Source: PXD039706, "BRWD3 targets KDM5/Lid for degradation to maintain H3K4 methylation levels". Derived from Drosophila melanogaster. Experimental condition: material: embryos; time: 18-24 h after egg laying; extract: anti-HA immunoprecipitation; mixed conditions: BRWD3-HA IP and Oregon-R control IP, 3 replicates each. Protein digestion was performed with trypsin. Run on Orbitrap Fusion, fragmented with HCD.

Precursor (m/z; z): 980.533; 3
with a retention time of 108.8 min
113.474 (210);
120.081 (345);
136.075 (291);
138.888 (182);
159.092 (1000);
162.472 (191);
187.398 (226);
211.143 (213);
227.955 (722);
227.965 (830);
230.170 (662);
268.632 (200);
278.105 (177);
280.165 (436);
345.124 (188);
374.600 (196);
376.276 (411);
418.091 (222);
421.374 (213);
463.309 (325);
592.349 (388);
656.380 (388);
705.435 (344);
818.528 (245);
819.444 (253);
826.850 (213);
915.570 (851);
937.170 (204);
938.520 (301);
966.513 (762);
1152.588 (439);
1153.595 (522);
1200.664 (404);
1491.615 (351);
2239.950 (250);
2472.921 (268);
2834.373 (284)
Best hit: (+229.16)-ITPDYFWPSLLIDSM(+15.99)PLLESK(+229.16) (confidence 0.99)
Calculated monoisotopic mass: 2938.5808 Da | Share of listed intensity explained: 58% | Bonds covered: 9 of 20 | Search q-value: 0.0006 | Precursor neutral mass: 2938.577 Da | Residues the ladder does not order: I1-D4, P8-M15, P16-L17
Identified fragments: 120.081 is imm(F), 136.075 is imm(Y), 159.092 is imm(W), 211.143 is int PL, 230.170 is intact tag, 376.276 is y1, 463.309 is y2, 592.349 is y3, 656.380 is b4, 705.435 is y4, 819.444 is b5, 915.570 is y6, 938.520 is a6, 966.513 is b6, 1152.588 is b7, 1153.595 is b7 M+1, 1200.664 is y9-CH4SO